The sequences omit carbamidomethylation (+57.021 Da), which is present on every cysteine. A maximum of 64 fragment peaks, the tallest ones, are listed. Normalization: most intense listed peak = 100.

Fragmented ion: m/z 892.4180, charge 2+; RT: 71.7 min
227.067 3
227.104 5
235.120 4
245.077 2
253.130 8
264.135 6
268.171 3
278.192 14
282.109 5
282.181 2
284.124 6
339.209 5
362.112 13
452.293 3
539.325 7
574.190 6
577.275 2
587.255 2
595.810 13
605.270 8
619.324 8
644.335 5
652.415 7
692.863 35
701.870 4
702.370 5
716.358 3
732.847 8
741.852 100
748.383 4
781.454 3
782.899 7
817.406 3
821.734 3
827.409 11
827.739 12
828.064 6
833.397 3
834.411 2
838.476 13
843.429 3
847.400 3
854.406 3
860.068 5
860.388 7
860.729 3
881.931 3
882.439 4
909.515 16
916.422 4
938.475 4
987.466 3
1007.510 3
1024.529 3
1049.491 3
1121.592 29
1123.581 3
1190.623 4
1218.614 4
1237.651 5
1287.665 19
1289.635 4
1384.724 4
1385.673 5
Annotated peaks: internal EP (227.104), y2 (268.171), b3-H2O (284.124), y3 (339.209), internal PPS(ph) (362.112), y4 (452.293), y5 (539.325), internal PPS(ph)PD (574.190), y12-H3PO4++ (595.810), y13-H3PO4++ (644.335), y6 (652.415), y14-H3PO4++ (692.863), y14-H2O++ (732.847), y14++ (741.852), y7 (781.454), y8 (838.476), precursor-H3PO4++ (843.429), y9 (909.515), y10-NH3 (1007.510), y10 (1024.529), y11 (1121.592), y12-H3PO4 (1190.623), y13-H3PO4 (1287.665), y14-H3PO4 (1384.724)
Peptide: ATEPPS(ph)PDAGELSLASR(+6)
Probability correct: 99%
Also possible: none found
Molecular formula: C65[13C]6H117N20O31P | Monoisotopic mass: 1782.8133 Da | Precursor error: +4.6 ppm | Matched intensity: 62% | Bonds covered: 11 of 16 | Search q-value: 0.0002 | From protein: ATP-dependent RNA helicase SUPV3L1, mitochondrial (SUPV3L1, Q8IYB8) | Location: 720-736 | Organism: Homo sapiens | Residues the ladder does not order: A1-E3, P4-S6, S16-R17

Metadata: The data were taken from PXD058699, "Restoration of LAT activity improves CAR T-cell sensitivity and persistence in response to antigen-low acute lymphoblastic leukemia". The sample was sourced from Homo sapiens. Recorded for this sample: strain: Jurkat (CD22BBz CAR clone) co-incubated with NALM6; material: cells; time: 15 min co-incubation; extract: phosphopeptides (TiO2 and Fe-NTA enrichment); fraction: high pH fraction 11. Proteins were digested with trypsin. Precursors were fragmented using HCD; instrument: Q Exactive HF-X.